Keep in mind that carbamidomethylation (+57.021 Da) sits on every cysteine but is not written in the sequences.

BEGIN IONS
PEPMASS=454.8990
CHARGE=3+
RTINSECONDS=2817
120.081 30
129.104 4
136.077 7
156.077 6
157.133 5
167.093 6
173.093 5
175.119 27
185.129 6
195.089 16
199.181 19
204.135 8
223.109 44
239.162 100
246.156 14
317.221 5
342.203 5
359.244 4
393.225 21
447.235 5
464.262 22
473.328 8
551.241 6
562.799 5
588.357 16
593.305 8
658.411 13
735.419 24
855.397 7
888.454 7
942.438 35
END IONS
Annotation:
y1	175.12
y3	393.23
y4	464.26
y5	593.31
y7	855.40
y8	942.44
y4-NH3	447.24
a2	199.18
Imm-F	120.08
First choice: LLGHSFDEAAFR
P(correct): 99%
Molecular formula: C62H91N17O18
Monoisotopic mass: 1361.6728 Da
Precursor mass error: +1.7 ppm
Matched intensity: 35%
Bonds covered: 6 of 11
Source protein: tRNA threonylcarbamoyladenosine biosynthesis protein TsaE (BruAb1_2075, Q57AG0)
Protein positions: 429-440
Organism: Brucella abortus

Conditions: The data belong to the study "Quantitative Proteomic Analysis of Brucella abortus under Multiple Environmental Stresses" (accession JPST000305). Species: Brucella abortus. Sample details: strain: 104-M; material: cells. enzyme=trypsin. The instrument was Q Exactive.